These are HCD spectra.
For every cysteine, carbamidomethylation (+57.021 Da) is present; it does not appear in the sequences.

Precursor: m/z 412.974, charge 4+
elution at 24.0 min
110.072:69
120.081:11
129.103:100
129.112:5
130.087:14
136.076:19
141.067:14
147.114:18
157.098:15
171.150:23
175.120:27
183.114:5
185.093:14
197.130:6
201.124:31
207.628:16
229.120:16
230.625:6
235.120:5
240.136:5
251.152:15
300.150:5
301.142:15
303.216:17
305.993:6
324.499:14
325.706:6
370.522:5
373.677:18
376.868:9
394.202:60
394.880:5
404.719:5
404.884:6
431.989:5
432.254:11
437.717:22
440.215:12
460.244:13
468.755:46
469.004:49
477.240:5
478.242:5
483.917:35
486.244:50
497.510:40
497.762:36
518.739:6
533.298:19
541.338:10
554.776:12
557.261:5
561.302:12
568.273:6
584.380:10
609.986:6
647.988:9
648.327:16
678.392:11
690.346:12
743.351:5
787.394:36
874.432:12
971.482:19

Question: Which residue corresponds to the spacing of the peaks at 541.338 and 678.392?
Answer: The spacing of 137.054 matches histidine (H), whose residue mass is 137.059.

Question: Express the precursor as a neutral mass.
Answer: Computed: 1647.867 Da. Method: (m/z − 1.00728) × 4.

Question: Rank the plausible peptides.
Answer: AKDLLHPSPEEEKR (0.98)

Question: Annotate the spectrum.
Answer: 175.120 y1 | 303.216 y2 | 432.254 y3 | 561.302 y4 | 690.346 y5 | 787.394 y6 | 394.202 y6^2 | 874.432 y7 | 437.717 y7^2 | 971.482 y8 | 486.244 y8^2 | 324.499 y8^3 | 554.776 y9^2 | 483.917 y12^3 | 541.338 b5 | 678.392 b6 | 207.628 y3-H2O^2 | 477.240 y8-H2O^2 | 183.114 b2-NH3 | 157.098 int. PS-CO | 185.093 int. PS | 201.124 int. DL-CO | 229.120 int. DL | 235.120 int. HP | 251.152 int. LH | 110.072 H immonium